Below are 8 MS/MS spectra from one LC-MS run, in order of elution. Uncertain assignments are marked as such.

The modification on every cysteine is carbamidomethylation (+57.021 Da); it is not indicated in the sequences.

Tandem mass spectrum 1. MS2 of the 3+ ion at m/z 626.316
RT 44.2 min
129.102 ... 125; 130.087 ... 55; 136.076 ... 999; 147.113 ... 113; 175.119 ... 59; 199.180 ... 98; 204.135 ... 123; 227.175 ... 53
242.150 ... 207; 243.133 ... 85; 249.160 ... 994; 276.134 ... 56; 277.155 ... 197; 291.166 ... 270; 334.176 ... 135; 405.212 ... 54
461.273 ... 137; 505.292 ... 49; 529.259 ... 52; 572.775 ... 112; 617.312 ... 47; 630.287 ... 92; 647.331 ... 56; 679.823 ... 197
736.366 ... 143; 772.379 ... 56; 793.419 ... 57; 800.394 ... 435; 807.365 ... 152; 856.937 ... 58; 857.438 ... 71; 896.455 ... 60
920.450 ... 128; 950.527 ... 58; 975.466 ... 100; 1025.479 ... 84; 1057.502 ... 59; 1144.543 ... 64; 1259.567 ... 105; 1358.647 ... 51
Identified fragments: y1 +K at 147.11, y2 +G at 204.14, y3 +S at 291.17, y5 +GI at 461.27, y7 +AD at 647.33, y8 +C at 807.37, y9 +L at 920.45, y10 +H at 1057.50, y10++ at 529.26, y11 +S at 1144.54, y11++ at 572.78, y12 +D at 1259.57, y12++ at 630.29, y13 +V at 1358.65, y13++ at 679.82, y14++ +I at 736.37, y16++ +GA at 800.39, y17++ +L at 856.94, b2 +YL at 277.16, b3 +G at 334.18, b4 +A at 405.21, y1-H2O at 129.10, y1-NH3 at 130.09, a2 at 249.16, LGA internal at 242.15, imm. Y at 136.08, y17++ isotope at 857.44
Top hit: YLGAIVDSHLCADGISGK as its M+1 isotope
Confidence: 99%
Modified residues: only the fixed ones; Elemental formula: C81H130N22O27S; Measured neutral mass: 1875.926 Da (M+1 peak); Order not shown by the fragments: A12-D13, G14-I15

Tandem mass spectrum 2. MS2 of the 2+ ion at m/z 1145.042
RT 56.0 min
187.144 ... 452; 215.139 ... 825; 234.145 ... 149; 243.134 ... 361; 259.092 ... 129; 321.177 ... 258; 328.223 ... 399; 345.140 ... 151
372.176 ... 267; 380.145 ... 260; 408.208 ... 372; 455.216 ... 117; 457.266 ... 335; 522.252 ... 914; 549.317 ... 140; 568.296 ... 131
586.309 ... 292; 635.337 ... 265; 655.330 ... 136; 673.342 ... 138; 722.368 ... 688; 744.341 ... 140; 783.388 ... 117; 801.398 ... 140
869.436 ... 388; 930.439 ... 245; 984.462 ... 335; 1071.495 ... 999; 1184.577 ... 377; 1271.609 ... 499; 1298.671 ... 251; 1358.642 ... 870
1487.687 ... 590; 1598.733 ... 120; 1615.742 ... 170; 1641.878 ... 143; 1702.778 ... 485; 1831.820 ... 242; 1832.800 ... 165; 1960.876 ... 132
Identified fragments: y2 +SK at 234.15, y3 +S at 321.18, y4 +S at 408.21, y5 +N at 522.25, y6 +I at 635.34, y7 +S at 722.37, y8 +F at 869.44, y9 +D at 984.46, y10 +S at 1071.50, y11 +L at 1184.58, y12 +S at 1271.61, y13 +S at 1358.64, y14 +E at 1487.69, y14++ at 744.34, y15 +Q at 1615.74, y16 +S at 1702.78, y17 +E at 1831.82, y18 +E at 1960.88, b2 +TL at 215.14, b3 +L at 328.22, b4 +E at 457.27, b5 +E at 586.31, b6 +S at 673.34, b7 +Q at 801.40, b8 +E at 930.44, b5-H2O at 568.30, b6-H2O at 655.33, b7-H2O at 783.39, a2 at 187.14, LE internal at 243.13, EE internal at 259.09, ESQ internal at 345.14, LEE internal at 372.18
Top hit: TLLEESQESSLSDFSINSSSK as its M+1 isotope
Confidence: 99%
Modified residues: none; Elemental formula: C95H154N24O41; Measured neutral mass: 2288.069 Da (M+1 peak); Order not shown by the fragments: T1-L2, S20-K21

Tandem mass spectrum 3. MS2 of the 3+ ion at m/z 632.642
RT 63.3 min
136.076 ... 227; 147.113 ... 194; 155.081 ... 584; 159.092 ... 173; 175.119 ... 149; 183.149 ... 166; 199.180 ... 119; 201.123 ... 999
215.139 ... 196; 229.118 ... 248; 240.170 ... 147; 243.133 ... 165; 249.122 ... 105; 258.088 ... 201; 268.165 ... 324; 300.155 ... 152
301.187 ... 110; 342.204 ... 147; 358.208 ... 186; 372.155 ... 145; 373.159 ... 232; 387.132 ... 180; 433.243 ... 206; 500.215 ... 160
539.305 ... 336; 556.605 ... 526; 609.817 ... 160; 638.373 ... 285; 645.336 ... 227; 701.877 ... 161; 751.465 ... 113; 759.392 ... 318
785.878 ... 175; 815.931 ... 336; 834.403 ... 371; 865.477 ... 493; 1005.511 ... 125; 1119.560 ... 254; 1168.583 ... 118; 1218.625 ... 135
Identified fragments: y1 +R at 175.12, y4 +NHL at 539.31, y5 +V at 638.37, y9 at 1168.58, y12++ +CEL at 785.88, y13++ +P at 834.40, y13+++ at 556.61, b2 +DL at 229.12, a2 at 201.12, PCE internal at 387.13, LPCE internal at 500.22
Top hit: DLPCELCEQLVNHLR
Confidence: 99%
Modified residues: only the fixed ones; Elemental formula: C79H130N24O26S2; Measured neutral mass: 1894.904 Da; Order not shown by the fragments: D1-L2, C4-L6, C7-L10, N12-L14

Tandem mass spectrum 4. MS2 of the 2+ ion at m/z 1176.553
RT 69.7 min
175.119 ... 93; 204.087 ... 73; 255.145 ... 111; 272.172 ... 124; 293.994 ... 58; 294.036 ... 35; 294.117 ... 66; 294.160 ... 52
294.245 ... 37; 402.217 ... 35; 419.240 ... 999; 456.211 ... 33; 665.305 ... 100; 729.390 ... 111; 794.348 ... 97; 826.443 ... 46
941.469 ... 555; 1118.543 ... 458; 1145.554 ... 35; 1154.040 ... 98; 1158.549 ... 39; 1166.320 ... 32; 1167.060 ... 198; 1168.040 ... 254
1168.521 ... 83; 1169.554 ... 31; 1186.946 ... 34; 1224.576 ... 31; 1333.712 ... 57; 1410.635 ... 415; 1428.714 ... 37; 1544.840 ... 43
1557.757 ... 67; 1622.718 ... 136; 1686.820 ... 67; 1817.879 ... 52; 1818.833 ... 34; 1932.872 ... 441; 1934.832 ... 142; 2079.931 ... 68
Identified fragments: y1 +R at 175.12, y2 +P at 272.17, y3 +F at 419.24, y5 +MD at 665.31, y6 +E at 794.35, y11 at 1410.64, y13 +PD at 1622.72, y19++ at 1118.54, b7 at 729.39, b8 +P at 826.44, b9 +D at 941.47, b13 at 1428.71, b14 +E at 1557.76, b15 +E at 1686.82, b17 +MD at 1932.87, b18 +F at 2079.93, y2-NH3 at 255.15, y3-NH3 at 402.22, b5-H2O at 456.21, p-H2O++ at 1167.06
Top hit: DASVTVRPDWSTIEEMDFPR as its M+1 isotope
Confidence: 99%
Modified residues: none; Elemental formula: C102H155N27O35S; Measured neutral mass: 2351.091 Da (M+1 peak); Order not shown by the fragments: A2-R7, W10-I13, M16-D17

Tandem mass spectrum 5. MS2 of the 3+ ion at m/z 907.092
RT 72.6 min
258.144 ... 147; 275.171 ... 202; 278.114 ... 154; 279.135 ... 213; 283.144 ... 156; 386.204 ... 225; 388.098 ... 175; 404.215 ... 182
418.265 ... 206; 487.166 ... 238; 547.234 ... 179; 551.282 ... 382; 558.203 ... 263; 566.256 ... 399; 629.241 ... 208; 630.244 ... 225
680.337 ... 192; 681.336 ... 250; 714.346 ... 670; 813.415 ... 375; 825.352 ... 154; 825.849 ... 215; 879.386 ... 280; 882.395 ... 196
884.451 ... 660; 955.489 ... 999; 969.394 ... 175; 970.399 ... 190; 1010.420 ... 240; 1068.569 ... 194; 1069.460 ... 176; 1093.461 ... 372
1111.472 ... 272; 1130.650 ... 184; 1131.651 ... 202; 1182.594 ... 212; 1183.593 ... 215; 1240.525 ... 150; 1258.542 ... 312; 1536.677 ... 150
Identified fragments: y2 +QK at 275.17, y3 +E at 404.22, y4 +F at 551.28, y5 +Y at 714.35, y6 +V at 813.42, y7 +A at 884.45, y8 +A at 955.49, y9 +L at 1068.57, b5 at 566.26, b8 +PTD at 879.39, b9 +M at 1010.42, b10 +T at 1111.47, b11 +F at 1258.54, b14++ +YNN at 825.35, y2-NH3 at 258.14, y3-H2O at 386.20, b10-H2O at 1093.46, b10-H2O++ at 547.23, b11-H2O at 1240.53, YN internal at 278.11, b14++ isotope at 825.85
Top hit: AIEHDPTDMTFYNNLAAVYFEQK as its M+2 isotope
Confidence: 90%
Alternatives: AIEHDPTDMTFYNN[Deamidated]LAAVYFEQK as its M+1 isotope - 10%
A deamidated peptide is hard to tell from a heavier isotope of the unmodified one.
Modified residues: none; Elemental formula: C123H177N29O39S; Measured neutral mass: 2718.254 Da (M+2 peak); Order not shown by the fragments: A1-D5, P6-D8, Y12-N14, Q22-K23

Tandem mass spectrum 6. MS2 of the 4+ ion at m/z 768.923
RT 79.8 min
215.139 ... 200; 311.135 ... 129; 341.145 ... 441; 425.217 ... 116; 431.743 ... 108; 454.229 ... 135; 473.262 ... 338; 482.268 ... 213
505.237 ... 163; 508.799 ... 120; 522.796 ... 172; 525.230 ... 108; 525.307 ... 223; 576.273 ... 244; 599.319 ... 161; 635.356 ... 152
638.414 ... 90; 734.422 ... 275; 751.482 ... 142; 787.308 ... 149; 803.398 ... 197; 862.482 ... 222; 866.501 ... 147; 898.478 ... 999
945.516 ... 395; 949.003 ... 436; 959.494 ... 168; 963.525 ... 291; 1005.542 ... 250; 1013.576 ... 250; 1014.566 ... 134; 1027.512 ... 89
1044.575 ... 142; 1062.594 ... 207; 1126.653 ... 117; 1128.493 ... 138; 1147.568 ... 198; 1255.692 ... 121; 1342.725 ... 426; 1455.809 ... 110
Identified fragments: y4 at 525.31, y6 +LI at 751.48, y7 +D at 866.50, y8 +F at 1013.58, y9 +I at 1126.65, y10 +E at 1255.69, y11 +S at 1342.73, y12 +I at 1455.81, y15++ +PDQ at 898.48, y15+++ at 599.32, y16++ +T at 949.00, y17++ +L at 1005.54, b4 at 425.22, b6 +PI at 635.36, b7 +V at 734.42, b8 +Q at 862.48, b8++ at 431.74, b9 +T at 963.53, b9++ at 482.27, b10 +V at 1062.59, b9-H2O at 945.52, b9-H2O++ at 473.26, b10-H2O at 1044.58, b10-H2O++ at 522.80, LT internal at 215.14, PDQ internal at 341.15, PDQI internal at 454.23
Top hit: LSSHPIVQTVLTPDQISEIFDLISYKK as its M+1 isotope
Confidence: 99%
Modified residues: none; Elemental formula: C141H227N33O43; Measured neutral mass: 3071.663 Da (M+1 peak); Order not shown by the fragments: L1-H4, P5-I6, P13-Q15, S24-K27

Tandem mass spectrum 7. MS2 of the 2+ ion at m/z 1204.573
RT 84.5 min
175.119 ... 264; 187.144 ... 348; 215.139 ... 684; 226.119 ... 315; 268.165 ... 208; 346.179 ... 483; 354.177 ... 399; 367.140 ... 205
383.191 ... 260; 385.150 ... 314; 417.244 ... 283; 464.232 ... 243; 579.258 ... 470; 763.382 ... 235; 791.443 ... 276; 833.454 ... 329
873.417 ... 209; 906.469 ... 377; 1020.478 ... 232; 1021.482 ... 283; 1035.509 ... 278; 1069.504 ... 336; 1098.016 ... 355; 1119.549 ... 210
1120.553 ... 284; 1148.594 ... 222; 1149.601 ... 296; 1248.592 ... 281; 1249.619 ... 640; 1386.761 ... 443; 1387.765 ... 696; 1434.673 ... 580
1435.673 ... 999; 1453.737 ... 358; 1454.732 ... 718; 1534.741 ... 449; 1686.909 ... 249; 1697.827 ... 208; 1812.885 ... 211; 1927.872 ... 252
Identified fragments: y3 +WMK at 464.23, y4 +D at 579.26, y6 +AI at 763.38, y8 +QE at 1020.48, y9 +V at 1119.55, y10 +E at 1248.59, y11 +W at 1434.67, b2 +TL at 215.14, b3 +M at 346.18, b8 at 873.42, a2 at 187.14, y8 isotope at 1021.48, y9 isotope at 1120.55, y11 isotope at 1435.67
Top hit: TLMVDANQVWEVQEAIDWMK as its M+2 isotope
Confidence: 45%
Alternatives: TLMVDAN[Deamidated]QVWEVQEAIDWMK as its M+1 isotope - 30%; TLMVDANQ[Deamidated]VWEVQEAIDWMK as its M+1 isotope - 10%
A deamidated peptide is hard to tell from a heavier isotope of the unmodified one.
Measured neutral mass: 2407.131 Da (M+2 peak)

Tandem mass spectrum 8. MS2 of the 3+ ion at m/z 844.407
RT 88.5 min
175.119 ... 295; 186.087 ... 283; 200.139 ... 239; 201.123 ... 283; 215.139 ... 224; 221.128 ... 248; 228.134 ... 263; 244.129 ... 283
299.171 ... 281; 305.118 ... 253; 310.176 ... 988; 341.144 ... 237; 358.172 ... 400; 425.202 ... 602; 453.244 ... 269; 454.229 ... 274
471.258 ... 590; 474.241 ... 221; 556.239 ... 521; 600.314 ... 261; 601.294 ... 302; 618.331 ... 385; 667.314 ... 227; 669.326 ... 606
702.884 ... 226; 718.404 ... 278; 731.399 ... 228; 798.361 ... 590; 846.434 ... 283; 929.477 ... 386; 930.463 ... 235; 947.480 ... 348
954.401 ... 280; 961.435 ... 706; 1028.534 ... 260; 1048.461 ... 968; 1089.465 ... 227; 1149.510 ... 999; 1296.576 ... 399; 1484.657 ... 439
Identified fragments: y2 +YK at 310.18, y3 +D at 425.20, y4 +M at 556.24, y5 +L at 669.33, y6 +E at 798.36, y7 +Y at 961.44, y8 +S at 1048.46, y9 +T at 1149.51, y10 +F at 1296.58, y12 +ST at 1484.66, b3 +TAA at 244.13, b4 +N at 358.17, b5 +L at 471.26, b7 +FL at 731.40, b8 +D at 846.43, b9 +T at 947.48, b4-NH3 at 341.14, b5-H2O at 453.24, b5-NH3 at 454.23, b6-H2O at 600.31, b6-NH3 at 601.29, b9-H2O at 929.48, b9-NH3 at 930.46, b10-H2O at 1028.53, AN internal at 186.09, NL-CO internal at 200.14, TV internal at 201.12, NL internal at 228.13, ANL internal at 299.17
Top hit: TAANLFLDTVSTFTSYELMDYK as its M+1 isotope
Confidence: 99%
Modified residues: none; Elemental formula: C115H172N24O38S; Measured neutral mass: 2530.199 Da (M+1 peak); Order not shown by the fragments: T1-A3, F6-L7, S11-T12, Y21-K22

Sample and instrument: The sample under study is from Psylliodes chrysocephalus. The study asks whether the microRNA pathway regulates obligatory summer dormancy (aestivation) in the cabbage stem flea beetle. Female adults fed dsRNA against Dicer-1 and Drosha, or control dsRNA against GFP, were sampled before aestivation (5 days) and during aestivation (15 days), with controls also at 30 days. Whole-body proteomes were compared by label-free quantification. Recorded for this sample: material: whole body, adult females (pool of 4). The protease here was trypsin. Data were collected with HCD fragmentation on Q Exactive.